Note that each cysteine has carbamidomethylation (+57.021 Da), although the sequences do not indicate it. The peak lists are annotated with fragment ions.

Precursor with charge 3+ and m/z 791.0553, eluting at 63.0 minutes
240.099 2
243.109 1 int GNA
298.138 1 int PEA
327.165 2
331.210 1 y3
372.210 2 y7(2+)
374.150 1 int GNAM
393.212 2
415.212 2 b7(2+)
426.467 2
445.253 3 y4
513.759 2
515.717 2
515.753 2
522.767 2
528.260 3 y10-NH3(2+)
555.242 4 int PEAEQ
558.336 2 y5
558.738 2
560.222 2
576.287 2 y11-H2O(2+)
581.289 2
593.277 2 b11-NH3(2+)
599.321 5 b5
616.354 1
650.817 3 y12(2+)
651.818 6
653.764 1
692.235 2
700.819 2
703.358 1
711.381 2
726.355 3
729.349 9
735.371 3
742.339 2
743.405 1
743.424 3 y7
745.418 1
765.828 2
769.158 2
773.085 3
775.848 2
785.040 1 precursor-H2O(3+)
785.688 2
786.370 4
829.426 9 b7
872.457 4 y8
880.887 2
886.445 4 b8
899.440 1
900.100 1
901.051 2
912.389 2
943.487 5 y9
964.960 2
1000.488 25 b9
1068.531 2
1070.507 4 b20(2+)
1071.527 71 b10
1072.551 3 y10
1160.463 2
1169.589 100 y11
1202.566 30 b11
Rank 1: RIDDVMVGNAMPEAEQGLNVGR (confidence 99%)
Chemical formula: C97H163N31O34S2; Mass error: +0.9 ppm; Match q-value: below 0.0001; Measured neutral mass: 2370.144 Da

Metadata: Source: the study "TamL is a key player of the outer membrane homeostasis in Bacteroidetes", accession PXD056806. The sample originates from Flavobacterium johnsoniae. Proteolytic enzyme: trypsin. Instrument = timsTOF Pro.